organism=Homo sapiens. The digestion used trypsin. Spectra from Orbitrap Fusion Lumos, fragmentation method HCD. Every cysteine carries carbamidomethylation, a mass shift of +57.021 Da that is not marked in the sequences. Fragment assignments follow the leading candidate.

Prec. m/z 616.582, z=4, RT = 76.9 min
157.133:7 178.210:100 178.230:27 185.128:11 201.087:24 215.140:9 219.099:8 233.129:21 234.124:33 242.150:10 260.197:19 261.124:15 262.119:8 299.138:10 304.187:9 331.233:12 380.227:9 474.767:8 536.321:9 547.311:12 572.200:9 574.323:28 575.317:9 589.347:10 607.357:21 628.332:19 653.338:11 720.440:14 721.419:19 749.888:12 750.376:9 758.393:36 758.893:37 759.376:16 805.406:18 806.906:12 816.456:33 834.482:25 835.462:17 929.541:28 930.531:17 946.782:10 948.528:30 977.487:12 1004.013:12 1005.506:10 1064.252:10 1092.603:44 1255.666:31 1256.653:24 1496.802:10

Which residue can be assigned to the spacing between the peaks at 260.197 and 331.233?
The gap is 71.036, which matches alanine (A), residue mass 71.037.

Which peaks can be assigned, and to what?
y8	1092.603
b13-H2O++	758.893
y11++	758.393
y6	816.456
y9	1255.666
b9	948.528
y7	929.541
y5	574.323
b8	834.482
int(EA)	201.087
b6	607.357
int(PY-CO)	233.129
y2	260.197
y9++	628.332
b13-NH3++	759.376
int(PY)	261.124
b7	720.440
y11-NH3++	749.888
y12-NH3++	806.906
y3	331.233
b2	185.128
b6-H2O	589.347
b5	536.321
b6++	304.187
b9++	474.767
a2	157.133

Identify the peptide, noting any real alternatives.
IALHTALNNPYYYLK(gg)NEALK 99%

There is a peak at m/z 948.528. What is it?
Ion: b9. m/z: 948.528. Corresponds to the first 9 residues (IALHTALNN), charge 1+.

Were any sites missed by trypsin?
No.

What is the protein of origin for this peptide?
Origin recognition complex subunit 3 (ORC3, Q9UBD5), residues 597 to 616.

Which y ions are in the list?
y2, y3, y5, y6, y7, y8, y9 and y11.